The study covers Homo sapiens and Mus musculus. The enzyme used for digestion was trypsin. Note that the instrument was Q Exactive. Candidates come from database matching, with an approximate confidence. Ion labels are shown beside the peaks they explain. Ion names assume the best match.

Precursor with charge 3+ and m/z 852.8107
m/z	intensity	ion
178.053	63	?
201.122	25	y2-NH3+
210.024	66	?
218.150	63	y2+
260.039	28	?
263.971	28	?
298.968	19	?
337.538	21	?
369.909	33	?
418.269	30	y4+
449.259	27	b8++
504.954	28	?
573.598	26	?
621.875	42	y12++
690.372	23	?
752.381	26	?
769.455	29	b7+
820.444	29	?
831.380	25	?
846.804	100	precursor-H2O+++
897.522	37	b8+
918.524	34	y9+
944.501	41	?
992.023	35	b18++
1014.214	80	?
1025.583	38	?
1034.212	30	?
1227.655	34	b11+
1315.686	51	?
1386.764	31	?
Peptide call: GRTVIIEQSWGSPKVTKDGVTVAK, probability 90%
Modifications: none | Molecular formula: C113H190N32O35 | Explained intensity: 40% | Cleavages seen: 8 of 23 | Precursor neutral mass: 2555.410 Da